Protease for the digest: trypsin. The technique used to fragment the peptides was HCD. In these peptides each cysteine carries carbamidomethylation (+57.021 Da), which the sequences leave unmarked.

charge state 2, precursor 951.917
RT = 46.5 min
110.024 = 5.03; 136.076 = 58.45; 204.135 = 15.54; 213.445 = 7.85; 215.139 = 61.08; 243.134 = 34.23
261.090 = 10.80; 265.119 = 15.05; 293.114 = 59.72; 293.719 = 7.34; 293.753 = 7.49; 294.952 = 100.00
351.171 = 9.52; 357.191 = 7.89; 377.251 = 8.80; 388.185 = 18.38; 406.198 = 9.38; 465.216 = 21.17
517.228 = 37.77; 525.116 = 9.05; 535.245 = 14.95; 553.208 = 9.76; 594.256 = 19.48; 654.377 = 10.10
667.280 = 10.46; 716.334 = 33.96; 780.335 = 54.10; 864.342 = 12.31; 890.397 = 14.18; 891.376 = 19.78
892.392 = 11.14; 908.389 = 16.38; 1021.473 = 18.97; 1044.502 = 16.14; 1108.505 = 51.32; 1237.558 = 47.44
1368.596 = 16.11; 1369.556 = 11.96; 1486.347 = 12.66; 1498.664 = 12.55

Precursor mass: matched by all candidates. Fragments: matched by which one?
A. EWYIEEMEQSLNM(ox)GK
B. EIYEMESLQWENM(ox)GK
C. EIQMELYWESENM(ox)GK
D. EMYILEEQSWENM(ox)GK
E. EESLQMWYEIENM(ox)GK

B, which is EIYEMESLQWENM(ox)GK.

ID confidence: confident
Fragment assignments: 204.135 [y(2)]; 351.171 [y(3)]; 465.216 [y(4)]; 594.256 [y(5)]; 780.335 [y(6)]; 908.389 [y(7)]; 1021.473 [y(8)]; 1108.505 [y(9)]; 1237.558 [y(10)]; 1368.596 [y(11)]; 243.134 [b(2)]; 406.198 [b(3)]; 535.245 [b(4)]; 716.334 [y(6)-CH4SO]; 890.397 [y(7)-H2O]; 891.376 [y(7)-NH3]; 388.185 [b(3)-H2O]; 517.228 [b(4)-H2O]; 864.342 [b(7)-H2O]; 215.139 [a(2)]; 261.090 [int. EM]; 265.119 [int. YE-CO]; 293.114 [int. YE]; 136.076 [Y immonium]